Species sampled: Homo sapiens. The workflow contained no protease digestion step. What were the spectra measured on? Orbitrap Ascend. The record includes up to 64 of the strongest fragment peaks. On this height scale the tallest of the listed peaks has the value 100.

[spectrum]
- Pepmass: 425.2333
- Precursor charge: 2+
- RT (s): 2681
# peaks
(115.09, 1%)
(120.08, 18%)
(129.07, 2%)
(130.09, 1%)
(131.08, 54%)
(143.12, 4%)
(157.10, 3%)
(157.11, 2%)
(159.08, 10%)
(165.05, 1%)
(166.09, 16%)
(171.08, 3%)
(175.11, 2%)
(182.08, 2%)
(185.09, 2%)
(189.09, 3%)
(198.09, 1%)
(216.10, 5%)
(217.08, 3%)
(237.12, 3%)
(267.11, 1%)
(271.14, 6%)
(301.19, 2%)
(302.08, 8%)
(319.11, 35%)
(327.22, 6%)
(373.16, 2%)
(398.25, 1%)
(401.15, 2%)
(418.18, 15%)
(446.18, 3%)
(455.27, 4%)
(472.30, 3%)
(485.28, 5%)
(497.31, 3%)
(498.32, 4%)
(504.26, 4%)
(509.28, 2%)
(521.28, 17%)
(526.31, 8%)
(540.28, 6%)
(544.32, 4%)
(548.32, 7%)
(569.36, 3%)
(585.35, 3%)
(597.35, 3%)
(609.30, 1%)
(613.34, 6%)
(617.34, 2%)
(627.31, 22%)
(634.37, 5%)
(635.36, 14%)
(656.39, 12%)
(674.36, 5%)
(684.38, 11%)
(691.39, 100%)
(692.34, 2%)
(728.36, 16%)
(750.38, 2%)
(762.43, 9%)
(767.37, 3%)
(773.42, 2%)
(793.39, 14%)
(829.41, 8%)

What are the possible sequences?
{"SAGIRQAF": 0.99}

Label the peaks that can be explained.
ion	m/z
imm. F	120.08
internal AG	129.07
a2	131.08
b2	159.08
y1	166.09
b3-18	198.09
b3	216.10
y2	237.12
internal GIR	327.22
internal IRQ	398.25
internal GIRQ	455.27
b5	485.28
y4-17	504.26
y4	521.28
a6	585.35
b6	613.34
y5-17	617.34
y5	634.37
a7	656.39
y6-17	674.36
b7	684.38
y6	691.39
y7	762.43

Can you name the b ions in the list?
b2, b3, b5, b6 and b7.

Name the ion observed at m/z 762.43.
That peak, m/z 762.43, is y7: the last 7 residues (AGIRQAF), charge 1+.

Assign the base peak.
m/z 691.39: y6, the last 6 residues (GIRQAF), charge 1+.

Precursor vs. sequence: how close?
Taking 425.2325 as the calculated m/z, the error equals +1.9 ppm.